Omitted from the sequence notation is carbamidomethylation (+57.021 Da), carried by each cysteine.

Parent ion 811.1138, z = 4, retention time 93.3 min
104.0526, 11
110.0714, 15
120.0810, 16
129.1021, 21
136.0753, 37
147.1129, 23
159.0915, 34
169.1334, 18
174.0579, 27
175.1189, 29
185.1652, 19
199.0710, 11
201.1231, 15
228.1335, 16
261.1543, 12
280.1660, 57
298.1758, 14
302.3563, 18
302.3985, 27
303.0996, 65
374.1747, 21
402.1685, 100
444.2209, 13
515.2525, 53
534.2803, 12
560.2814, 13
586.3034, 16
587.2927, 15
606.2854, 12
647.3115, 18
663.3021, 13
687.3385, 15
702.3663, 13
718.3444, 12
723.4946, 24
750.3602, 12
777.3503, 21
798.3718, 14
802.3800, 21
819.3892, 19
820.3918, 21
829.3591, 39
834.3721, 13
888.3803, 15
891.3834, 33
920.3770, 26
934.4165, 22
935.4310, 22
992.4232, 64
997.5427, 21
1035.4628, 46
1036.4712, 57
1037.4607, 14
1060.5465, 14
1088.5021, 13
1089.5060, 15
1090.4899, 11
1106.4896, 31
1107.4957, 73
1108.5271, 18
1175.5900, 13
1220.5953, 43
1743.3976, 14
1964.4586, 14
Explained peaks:
  104.05 imm(M)
  110.07 imm(H)
  120.08 imm(F)
  129.10 y1-H2O
  136.08 imm(Y)
  147.11 y1
  159.09 imm(W)
  261.15 y3
  280.17 PVT-H2O internal
  298.18 PVT internal
  444.22 y6-H2O
  606.29 y8
  663.30 y9
  750.36 b12²⁺
  777.35 y11
  820.39 b14-H2O²⁺
  829.36 b6
  834.37 y12
  888.38 y25-CH4SO²⁺
  891.38 y13
  920.38 y25²⁺
  992.42 b7
  1035.46 y15
  1036.47 y15+i
  1037.46 y15+2i
  1089.51 b8
Peptide call: HFTEQWYPVTLPTGSGGSGGM(ox)GSGGGGGSGGGSGGK
Confidence: 0.90
Other possibilities: none in contention
PTMs: oxidation on M21
Theoretical neutral mass: 3240.4167 Da
Mass error: +2.9 ppm
Intensity explained: 42%
Bond coverage: 13 of 35
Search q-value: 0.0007

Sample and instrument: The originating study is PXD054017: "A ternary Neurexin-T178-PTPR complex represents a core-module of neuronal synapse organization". The study's record names Mus musculus and Rattus norvegicus. Brain or neuron membrane fractions solubilized in CL-91, affinity-purified, run briefly on SDS-PAGE, lanes cut in two sections, in-gel trypsin digest; nanoLC C18, acetic acid/acetonitrile gradient, Orbitrap Elite (CID top10) or Q Exactive HF-X (HCD top25), positive mode. Sample conditions: material: brain membrane fraction; treatment: none (input membranes); method: Q Exactive HF-X, HCD top25. Protease: trypsin. Fragmentation was carried out by HCD.